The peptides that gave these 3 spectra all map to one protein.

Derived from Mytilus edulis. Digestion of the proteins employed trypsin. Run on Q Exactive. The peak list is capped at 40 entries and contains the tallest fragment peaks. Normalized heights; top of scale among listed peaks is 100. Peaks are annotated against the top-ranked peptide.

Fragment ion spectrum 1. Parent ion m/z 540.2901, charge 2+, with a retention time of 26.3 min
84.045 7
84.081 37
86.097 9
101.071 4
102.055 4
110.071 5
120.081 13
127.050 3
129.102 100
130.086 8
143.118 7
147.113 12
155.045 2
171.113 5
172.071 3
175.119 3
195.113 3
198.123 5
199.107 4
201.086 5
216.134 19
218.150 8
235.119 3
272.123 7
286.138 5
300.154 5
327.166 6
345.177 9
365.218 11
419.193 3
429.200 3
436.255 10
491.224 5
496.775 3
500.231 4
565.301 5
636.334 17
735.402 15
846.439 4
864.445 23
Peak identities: 147.113: y1 +K, 218.150: y2 +A, 365.218: y3 +F, 436.255: y4 +A, 565.301: y5 +E, 636.334: y6 +A, 735.402: y7 +V, 864.445: y8 +E, 496.775: y9^2 +K, 216.134: b2 +SK, 345.177: b3 +E, 129.102: y1-H2O, 130.086: y1-NH3, 846.439: y8-H2O, 198.123: b2-H2O, 199.107: b2-NH3, 327.166: b3-H2O, 143.118: internal-VA-CO, 171.113: internal-VA, 201.086: internal-AE, 272.123: internal-AEA, 300.154: internal-EVA, 419.193: internal-AEAF, 429.200: internal-EVAE, 84.045: imm(E-H2O), 84.081: imm(K-NH3), 102.055: imm(E), 120.081: imm(F)
What it could be: {"SKEVAEAFAK": "firm, 99%"}

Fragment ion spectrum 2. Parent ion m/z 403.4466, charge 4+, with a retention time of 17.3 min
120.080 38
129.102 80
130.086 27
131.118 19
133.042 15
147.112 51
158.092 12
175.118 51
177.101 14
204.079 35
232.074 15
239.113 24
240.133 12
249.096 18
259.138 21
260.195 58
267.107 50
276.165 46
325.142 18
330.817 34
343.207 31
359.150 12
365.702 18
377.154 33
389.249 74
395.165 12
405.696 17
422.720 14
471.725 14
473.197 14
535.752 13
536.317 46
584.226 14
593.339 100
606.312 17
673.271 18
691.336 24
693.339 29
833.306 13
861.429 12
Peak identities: 175.118: y1 +R, 276.165: y2 +T, 389.249: y3 +I, 536.317: y4 +F, 593.339: y5 +G, 365.702: y6^2 +H, 422.720: y7^2 +N, 267.107: b2 +HE, 395.165: b3 +Q, 158.092: y1-NH3, 259.138: y2-NH3, 471.725: y8-NH3^2, 535.752: y9-H2O^2, 249.096: b2-H2O, 377.154: b3-H2O, 239.113: a2, 120.080: imm(F)
What it could be: {"HEQKEDNHGFITR": "firm, 99%"}

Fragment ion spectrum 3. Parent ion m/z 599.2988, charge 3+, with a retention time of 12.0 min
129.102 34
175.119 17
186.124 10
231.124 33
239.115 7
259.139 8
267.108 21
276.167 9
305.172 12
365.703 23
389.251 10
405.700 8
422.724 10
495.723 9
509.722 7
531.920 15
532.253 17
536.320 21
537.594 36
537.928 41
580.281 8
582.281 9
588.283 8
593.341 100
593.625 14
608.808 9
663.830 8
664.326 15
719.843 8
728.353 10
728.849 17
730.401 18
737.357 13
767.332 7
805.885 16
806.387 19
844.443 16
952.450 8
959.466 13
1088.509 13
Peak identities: 175.119: y1 +R, 276.167: y2 +T, 389.251: y3 +I, 536.320: y4 +F, 593.341: y5 +G, 730.401: y6 +H, 365.703: y6^2, 844.443: y7 +N, 422.724: y7^2, 959.466: y8 +D, 1088.509: y9 +E, 608.808: y10^2 +K, 737.357: y12^2 +EQ, 805.885: y13^2 +H, 537.594: y13^3, 186.124: b2 +GK, 580.281: b5 +HEQ, 952.450: b8 +KED, 259.139: y2-NH3, 663.830: y11-H2O^2, 664.326: y11-NH3^2, 728.353: y12-H2O^2, 728.849: y12-NH3^2, 305.172: b3-H2O, 593.625: parent-NH3^3, 239.115: internal-HE-CO, 267.108: internal-HE, 537.928: y13^3 M+1, 806.387: y13^2 M+1
What it could be: {"GKHEQKEDNHGFITR": "firm, 99%"}

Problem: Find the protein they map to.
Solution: CRYAB (MEDL_63267, A0A8S3VBZ7).

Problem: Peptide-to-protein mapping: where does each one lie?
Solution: SKEVAEAFAK (77-86), GKHEQKEDNHGFITR (126-140), HEQKEDNHGFITR (128-140).

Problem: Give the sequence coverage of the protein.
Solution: The peptides include 25 of the 208 residues of the protein (12%).